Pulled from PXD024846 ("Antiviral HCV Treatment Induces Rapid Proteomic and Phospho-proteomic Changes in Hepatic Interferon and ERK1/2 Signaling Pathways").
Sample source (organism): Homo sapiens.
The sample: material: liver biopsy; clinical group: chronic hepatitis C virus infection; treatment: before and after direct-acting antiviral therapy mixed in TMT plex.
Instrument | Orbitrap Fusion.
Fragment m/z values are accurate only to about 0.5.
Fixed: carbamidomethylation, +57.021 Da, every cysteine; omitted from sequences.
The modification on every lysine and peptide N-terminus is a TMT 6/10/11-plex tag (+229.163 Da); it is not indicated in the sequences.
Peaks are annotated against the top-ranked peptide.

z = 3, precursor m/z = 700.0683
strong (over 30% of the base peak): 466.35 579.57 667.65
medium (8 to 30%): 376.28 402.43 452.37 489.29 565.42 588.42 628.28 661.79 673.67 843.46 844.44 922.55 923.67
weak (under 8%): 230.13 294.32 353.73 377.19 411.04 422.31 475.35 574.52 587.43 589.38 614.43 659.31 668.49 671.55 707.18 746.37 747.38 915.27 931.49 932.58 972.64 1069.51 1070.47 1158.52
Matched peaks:
- 376.28: y1
- 489.29: y2
- 588.42: y3
- 659.31: y4
- 746.37: y5
- 843.46: y6
- 422.31: y6^2
- 972.64: y7
- 1069.51: y8
- 587.43: b1
- 294.32: b1^2
- 673.67: y10-H2O^2
- 402.43: b3-H3PO4^2
- 931.49: b4-H3PO4
- 466.35: b4-H3PO4^2
- 579.57: b6-H3PO4^2
- 671.55: b8-H3PO4^2
- 628.28: b6^2 or b7-H3PO4^2
- 667.65: precursor-H3PO4^3
- 589.38: y3 isotope
Peptide candidates: {"KFS(ph)QPEPSAVLK": 0.99}
Modifications: phosphorylation on S3
Theoretical neutral mass: 2097.1844 Da
Mass error: -0.6 ppm
From protein: PML-RARA-regulated adapter molecule 1 (PRAM1, Q96QH2)
Position in protein: 356-367
Residues whose order the peaks leave open: F2-Q4